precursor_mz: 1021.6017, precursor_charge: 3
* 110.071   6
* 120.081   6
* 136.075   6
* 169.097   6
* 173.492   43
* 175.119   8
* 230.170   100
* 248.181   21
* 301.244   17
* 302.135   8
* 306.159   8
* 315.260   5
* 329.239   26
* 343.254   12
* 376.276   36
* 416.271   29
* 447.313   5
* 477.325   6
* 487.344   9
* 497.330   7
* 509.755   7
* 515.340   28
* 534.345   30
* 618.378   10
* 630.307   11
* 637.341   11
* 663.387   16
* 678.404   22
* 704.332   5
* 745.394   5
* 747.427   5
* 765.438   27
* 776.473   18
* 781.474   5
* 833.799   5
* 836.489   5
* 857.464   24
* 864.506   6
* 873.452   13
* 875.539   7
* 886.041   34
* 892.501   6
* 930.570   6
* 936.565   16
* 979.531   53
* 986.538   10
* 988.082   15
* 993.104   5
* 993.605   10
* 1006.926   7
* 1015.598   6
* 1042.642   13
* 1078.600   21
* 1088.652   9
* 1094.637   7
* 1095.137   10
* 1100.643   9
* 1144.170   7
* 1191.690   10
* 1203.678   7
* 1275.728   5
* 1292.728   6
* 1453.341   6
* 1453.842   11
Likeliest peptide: [TMT6plex]-VSVYSVDVITPLK[TMT6plex]DVNVIEGTK[TMT6plex]
Confidence: 99%
Formula: C131[13C]12H239N28[15N]3O41; Monoisotopic mass: 3061.7883 Da; Precursor mass error: -1.7 ppm; Matched intensity: 70%; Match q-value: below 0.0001; Measured neutral mass: 3061.783 Da
Peak assignments:
m/z 376.28: y1+
m/z 477.33: y2+
m/z 534.35: y3+
m/z 663.39: y4+
m/z 776.47: y5+
m/z 875.54: y6+
m/z 1088.65: y8+
m/z 1203.68: y9+
m/z 886.04: y12++
m/z 936.57: y13++
m/z 993.10: y14++
m/z 1042.64: y15++
m/z 329.24: b1+
m/z 416.27: b2+
m/z 515.34: b3+
m/z 678.40: b4+
m/z 765.44: b5+
m/z 864.51: b6+
m/z 979.53: b7+
m/z 1078.60: b8+
m/z 1191.69: b9+
m/z 1292.73: b10+
m/z 930.57: b13++
m/z 988.08: b14++
m/z 1094.64: b16++
m/z 1144.17: b17++
m/z 497.33: b3-H2O+
m/z 747.43: b5-H2O+
m/z 301.24: a1+
m/z 487.34: a3+
m/z 1015.60: precursor-H2O+++
m/z 302.14: internal SVD
m/z 136.08: imm(Y)
m/z 230.17: intact tag
m/z 993.61: y14++ M+1
m/z 1095.14: b16++ M+1

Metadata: The sample was obtained from Sus scrofa domesticus. Proteolytic enzyme: trypsin. Spectra from Orbitrap Fusion, fragmentation method HCD.